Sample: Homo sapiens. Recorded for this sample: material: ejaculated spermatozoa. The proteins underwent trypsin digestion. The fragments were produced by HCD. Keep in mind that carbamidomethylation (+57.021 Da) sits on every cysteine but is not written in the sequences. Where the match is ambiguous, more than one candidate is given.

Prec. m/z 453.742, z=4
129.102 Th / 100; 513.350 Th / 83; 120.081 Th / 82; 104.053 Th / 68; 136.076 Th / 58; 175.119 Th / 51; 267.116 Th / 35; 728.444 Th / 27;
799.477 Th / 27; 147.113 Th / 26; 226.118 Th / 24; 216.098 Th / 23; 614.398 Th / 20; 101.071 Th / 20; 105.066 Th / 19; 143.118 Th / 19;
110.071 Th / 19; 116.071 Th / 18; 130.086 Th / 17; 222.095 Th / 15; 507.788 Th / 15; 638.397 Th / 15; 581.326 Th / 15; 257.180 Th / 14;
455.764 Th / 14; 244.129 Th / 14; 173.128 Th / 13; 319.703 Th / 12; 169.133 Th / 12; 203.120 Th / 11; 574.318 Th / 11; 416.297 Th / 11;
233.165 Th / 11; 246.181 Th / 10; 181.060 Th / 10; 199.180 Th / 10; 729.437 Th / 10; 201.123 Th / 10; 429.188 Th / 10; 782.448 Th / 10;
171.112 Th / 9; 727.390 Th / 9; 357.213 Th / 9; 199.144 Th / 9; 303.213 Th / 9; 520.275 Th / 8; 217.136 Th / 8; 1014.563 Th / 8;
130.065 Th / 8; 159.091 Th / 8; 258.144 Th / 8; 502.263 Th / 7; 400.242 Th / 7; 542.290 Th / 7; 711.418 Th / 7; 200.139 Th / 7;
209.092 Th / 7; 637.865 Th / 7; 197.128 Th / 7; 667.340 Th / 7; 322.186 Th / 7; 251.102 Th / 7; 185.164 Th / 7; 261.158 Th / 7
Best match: MYDKIFSQANTPLKR
Chance of being right: 99%
Chemical formula: C81H130N22O23S
Monoisotopic mass: 1810.9400 Da
Share of listed intensity explained: 56%
Backbone bonds with an ion: 10 of 14
Protein: Long-chain-fatty-acid--CoA ligase 6 (ACSL6, Q9UKU0)
Position in protein: 373-387
Organism: Homo sapiens
Observed mass: 1810.939 Da
Order taken from the database: M1-K4, S7-Q8
Fragment matches: 513.35 y4; 120.08 F immonium; 104.05 M immonium; 136.08 Y immonium; 175.12 y1; 267.12 a2; 728.44 y6; 799.48 y7; 216.10 int SQ; 614.40 y5; 101.07 Q immonium; 507.79 y9 2+; 581.33 y10 2+; 257.18 y4 2+; 244.13 int DK; 416.30 y3; 233.17 int IF-CO; 782.45 y7-NH3; 357.21 int DKI; 303.21 y2; 520.28 int YDKI; 1014.56 y9; 400.24 y7 2+; 711.42 y6-NH3; 200.14 y3-NH3 2+; 637.87 y11 2+; 261.16 int IF